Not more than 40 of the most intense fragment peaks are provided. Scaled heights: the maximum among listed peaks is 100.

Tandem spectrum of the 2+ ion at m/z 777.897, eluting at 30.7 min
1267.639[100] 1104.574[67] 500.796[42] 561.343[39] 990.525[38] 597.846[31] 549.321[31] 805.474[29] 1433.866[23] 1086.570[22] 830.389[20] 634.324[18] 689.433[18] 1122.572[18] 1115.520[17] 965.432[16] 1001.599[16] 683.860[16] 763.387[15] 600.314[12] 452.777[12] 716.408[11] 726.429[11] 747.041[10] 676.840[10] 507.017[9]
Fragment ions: 561.343 y5; 634.324 y11^2; 683.860 y12^2; 689.433 y6; 990.525 y9; 1086.570 y10-H2O; 1104.574 y10; 1267.639 y11
Top candidate: STVYNGEDKPGFLK (very likely)
Elemental formula: C70H107N17O23; Explained intensity: 49%; Backbone bonds with an ion: 6 of 13; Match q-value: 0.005; Specificity: one end was not made by the enzyme; Order not fixed by the main ion series: S1-T2, G6-D8, P10-K14

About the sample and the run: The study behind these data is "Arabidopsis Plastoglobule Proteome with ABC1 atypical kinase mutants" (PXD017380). The specimen is from Arabidopsis thaliana. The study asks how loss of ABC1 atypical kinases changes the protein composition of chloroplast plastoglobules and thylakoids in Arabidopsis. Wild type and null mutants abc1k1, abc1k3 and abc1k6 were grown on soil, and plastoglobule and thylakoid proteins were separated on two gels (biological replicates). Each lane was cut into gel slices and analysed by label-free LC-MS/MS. Recorded for this sample: strain: Col-0; time: 2.5 weeks growth; medium: soil, 16 hour photoperiod. Proteins were digested with trypsin. Instrument of acquisition: Q Exactive.